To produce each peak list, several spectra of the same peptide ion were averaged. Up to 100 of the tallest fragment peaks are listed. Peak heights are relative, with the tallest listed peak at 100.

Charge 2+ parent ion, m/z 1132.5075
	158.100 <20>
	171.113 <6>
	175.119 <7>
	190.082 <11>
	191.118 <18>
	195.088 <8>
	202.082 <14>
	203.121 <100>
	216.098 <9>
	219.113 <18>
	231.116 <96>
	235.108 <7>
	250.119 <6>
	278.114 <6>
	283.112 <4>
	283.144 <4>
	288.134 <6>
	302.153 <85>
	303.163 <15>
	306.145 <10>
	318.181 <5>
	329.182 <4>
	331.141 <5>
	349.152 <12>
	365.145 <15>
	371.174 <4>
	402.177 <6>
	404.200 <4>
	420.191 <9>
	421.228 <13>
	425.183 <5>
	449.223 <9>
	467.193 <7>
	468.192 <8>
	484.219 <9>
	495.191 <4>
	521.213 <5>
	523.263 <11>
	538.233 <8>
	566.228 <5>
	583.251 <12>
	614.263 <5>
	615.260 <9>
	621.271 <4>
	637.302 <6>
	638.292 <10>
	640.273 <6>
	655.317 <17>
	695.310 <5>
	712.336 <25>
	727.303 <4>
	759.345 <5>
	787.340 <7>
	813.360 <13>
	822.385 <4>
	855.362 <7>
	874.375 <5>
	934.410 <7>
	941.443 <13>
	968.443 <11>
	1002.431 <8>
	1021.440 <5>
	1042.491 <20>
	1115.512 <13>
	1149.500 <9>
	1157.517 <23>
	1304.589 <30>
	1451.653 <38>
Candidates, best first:
1. MVAFSNYFFDTTQGHSQING | 0.99
Molecular formula: C101H142N26O32S; Calculated mass: 2263.0004 Da; Matched intensity: 75%; Bonds covered: 12 of 19; Protein match: Tryptophanase (tnaA, P0A853); Residues: 128-147; Species: Escherichia coli; Residues whose order the peaks leave open: M1-V2, S5-Y7, T12-Q13, H15-Q17, N19-G20
Assignments: 190.082: y(2) | 303.163: y(3) | 655.317: y(6) | 712.336: y(7) | 941.443: y(9) | 1042.491: y(10) | 1157.517: y(11) | 1304.589: y(12) | 1451.653: y(13) | 231.116: b(2) | 302.153: b(3) | 449.223: b(4) | 813.360: b(7) | 637.302: y(6)-H2O | 638.292: y(6)-NH3 | 695.310: y(7)-NH3 | 822.385: y(8)-H2O | 203.121: a(2) | 421.228: a(4) | 171.113: internal-VA | 191.118: internal-AF-CO | 195.088: internal-GH | 202.082: internal-SN | 216.098: internal-SQ | 219.113: internal-AF | 235.108: internal-FS | 250.119: internal-NY-CO | 278.114: internal-NY | 288.134: internal-AFS-H2O | 306.145: internal-AFS | 318.181: internal-VAF | 329.182: internal-SQI | 331.141: internal-FSN-H2O | 349.152: internal-FSN | 365.145: internal-SNY | 420.191: internal-AFSN | 425.183: internal-NYF

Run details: In terms of species, the sample is from Escherichia coli. Fragmented by HCD.